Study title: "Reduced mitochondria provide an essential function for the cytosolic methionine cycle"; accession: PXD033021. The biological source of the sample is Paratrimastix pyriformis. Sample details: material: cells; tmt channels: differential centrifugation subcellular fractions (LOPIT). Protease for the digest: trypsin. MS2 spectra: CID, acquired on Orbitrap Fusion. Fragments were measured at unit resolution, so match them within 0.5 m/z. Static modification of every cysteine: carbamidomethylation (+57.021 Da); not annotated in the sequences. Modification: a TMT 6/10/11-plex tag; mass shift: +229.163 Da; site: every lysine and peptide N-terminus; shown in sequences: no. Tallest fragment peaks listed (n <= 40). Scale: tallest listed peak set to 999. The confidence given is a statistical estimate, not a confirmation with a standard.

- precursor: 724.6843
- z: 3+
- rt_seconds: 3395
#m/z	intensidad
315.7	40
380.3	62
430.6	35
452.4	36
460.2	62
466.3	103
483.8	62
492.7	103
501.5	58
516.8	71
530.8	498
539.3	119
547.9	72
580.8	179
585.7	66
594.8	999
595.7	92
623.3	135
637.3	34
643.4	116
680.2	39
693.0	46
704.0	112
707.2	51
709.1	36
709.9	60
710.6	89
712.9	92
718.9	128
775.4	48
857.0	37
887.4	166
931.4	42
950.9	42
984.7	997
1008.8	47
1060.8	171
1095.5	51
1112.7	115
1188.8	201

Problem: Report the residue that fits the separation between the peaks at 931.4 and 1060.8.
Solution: The match is glutamate (E): gap 129.4, residue mass 129.0.

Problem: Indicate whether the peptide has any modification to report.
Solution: Negative.

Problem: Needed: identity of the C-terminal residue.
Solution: Arginine, R.

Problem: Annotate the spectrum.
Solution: y4 460.2, y5 +Y 623.3, y7 +YT 887.4, y8 +P 984.7, y8++ 492.7, y9 +Q 1112.7, b2 +RD 501.5, b3++ +E 315.7, b4++ +E 380.3, b6 +TA 931.4, b6++ 466.3, b7 +E 1060.8, b7++ 530.8, b8 +Q 1188.8, b8++ 594.8, b9++ +P 643.4, b11++ +YT 775.4, b12++ +Y 857.0, b14++ +TS 950.9, y8-H2O++ 483.8, y9-H2O++ 547.9, prec-H2O+++ 718.9

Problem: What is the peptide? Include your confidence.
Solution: RDEETAEQPYTYTSPR
Assignment confidence: 99%

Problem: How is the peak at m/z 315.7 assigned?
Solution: m/z 315.7 is due to b3++, that is, the first 3 residues (RDE), charge 2+.